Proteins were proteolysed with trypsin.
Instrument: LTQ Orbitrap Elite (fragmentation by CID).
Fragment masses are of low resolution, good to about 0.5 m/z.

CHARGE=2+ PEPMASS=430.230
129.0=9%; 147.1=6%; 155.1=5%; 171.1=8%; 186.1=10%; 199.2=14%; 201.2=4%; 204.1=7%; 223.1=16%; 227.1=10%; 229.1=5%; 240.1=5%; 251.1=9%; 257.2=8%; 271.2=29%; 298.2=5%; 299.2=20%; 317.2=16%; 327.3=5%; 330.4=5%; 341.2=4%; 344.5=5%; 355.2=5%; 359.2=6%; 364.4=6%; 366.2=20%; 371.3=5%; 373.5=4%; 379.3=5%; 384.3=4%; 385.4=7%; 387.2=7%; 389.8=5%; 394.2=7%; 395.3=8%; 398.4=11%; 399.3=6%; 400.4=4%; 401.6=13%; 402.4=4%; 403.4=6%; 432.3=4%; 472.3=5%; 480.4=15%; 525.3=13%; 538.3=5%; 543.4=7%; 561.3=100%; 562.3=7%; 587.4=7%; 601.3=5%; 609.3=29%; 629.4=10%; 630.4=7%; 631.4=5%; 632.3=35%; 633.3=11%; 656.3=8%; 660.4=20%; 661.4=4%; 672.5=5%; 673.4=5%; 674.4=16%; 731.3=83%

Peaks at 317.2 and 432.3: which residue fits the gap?
The spacing comes out at 115.1. That corresponds to aspartate (D), residue mass 115.0.

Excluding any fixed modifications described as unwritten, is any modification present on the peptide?
No reportable modification.

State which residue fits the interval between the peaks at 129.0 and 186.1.
A residue mass of 57.0, that of glycine (G), matches the observed gap of 57.1.

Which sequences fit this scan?
GAGLEDLGK [99%]

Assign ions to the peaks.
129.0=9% [b2]; 147.1=6% [y1]; 155.1=5% [unassigned]; 171.1=8% [unassigned]; 186.1=10% [b3]; 199.2=14% [unassigned]; 201.2=4% [unassigned]; 204.1=7% [y2]; 223.1=16% [unassigned]; 227.1=10% [unassigned]; 229.1=5% [unassigned]; 240.1=5% [unassigned]; 251.1=9% [unassigned]; 257.2=8% [unassigned]; 271.2=29% [a4]; 298.2=5% [unassigned]; 299.2=20% [b4]; 317.2=16% [y3]; 327.3=5% [unassigned]; 330.4=5% [unassigned]; 341.2=4% [unassigned]; 344.5=5% [unassigned]; 355.2=5% [unassigned]; 359.2=6% [unassigned]; 364.4=6% [unassigned]; 366.2=20% [y7 2+]; 371.3=5% [unassigned]; 373.5=4% [unassigned]; 379.3=5% [unassigned]; 384.3=4% [unassigned]; 385.4=7% [unassigned]; 387.2=7% [unassigned]; 389.8=5% [unassigned]; 394.2=7% [unassigned]; 395.3=8% [unassigned]; 398.4=11% [unassigned]; 399.3=6% [unassigned]; 400.4=4% [unassigned]; 401.6=13% [unassigned]; 402.4=4% [unassigned]; 403.4=6% [unassigned]; 432.3=4% [y4]; 472.3=5% [unassigned]; 480.4=15% [unassigned]; 525.3=13% [b6-H2O]; 538.3=5% [unassigned]; 543.4=7% [unassigned]; 561.3=100% [y5]; 562.3=7% [y5 13C]; 587.4=7% [unassigned]; 601.3=5% [unassigned]; 609.3=29% [unassigned]; 629.4=10% [unassigned]; 630.4=7% [unassigned]; 631.4=5% [unassigned]; 632.3=35% [unassigned]; 633.3=11% [unassigned]; 656.3=8% [b7]; 660.4=20% [unassigned]; 661.4=4% [unassigned]; 672.5=5% [unassigned]; 673.4=5% [unassigned]; 674.4=16% [y6]; 731.3=83% [y7]

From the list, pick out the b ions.
b2, b3, b4 and b7.

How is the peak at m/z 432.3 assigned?
mz=432.3; ion=y4; description=the last 4 residues (DLGK), charge 1+

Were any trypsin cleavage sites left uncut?
None were missed.

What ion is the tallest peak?
Peak at m/z 561.3, assigned y5: the last 5 residues (EDLGK), charge 1+.